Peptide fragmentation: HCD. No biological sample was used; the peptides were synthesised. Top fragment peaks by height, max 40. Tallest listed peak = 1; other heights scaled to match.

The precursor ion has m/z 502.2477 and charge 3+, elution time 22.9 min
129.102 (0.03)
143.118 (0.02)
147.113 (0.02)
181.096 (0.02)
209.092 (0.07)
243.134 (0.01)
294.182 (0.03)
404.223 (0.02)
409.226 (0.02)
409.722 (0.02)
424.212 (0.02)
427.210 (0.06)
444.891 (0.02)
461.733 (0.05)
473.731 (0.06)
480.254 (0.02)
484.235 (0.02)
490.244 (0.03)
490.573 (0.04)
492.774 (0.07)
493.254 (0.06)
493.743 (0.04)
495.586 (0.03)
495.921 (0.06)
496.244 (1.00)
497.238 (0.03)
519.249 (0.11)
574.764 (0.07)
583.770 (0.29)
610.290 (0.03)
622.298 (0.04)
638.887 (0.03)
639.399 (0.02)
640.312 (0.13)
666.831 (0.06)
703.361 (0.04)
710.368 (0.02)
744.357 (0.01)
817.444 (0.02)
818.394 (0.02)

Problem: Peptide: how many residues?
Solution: Residues: 13.

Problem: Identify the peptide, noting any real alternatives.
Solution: QPIEDDSTKGWTK
Confidence: 99%
Runners-up: none

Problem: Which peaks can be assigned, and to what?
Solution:
y1-H2O 129.102
y1 147.113
b2-NH3 209.092
int(IE) 243.134
y7++ 404.223
y11+++ 427.210
y8++ 461.733
parent-H2O+++ 496.244
y9++ 519.249
y10-H2O++ 574.764
y10++ 583.770
y11++ 640.312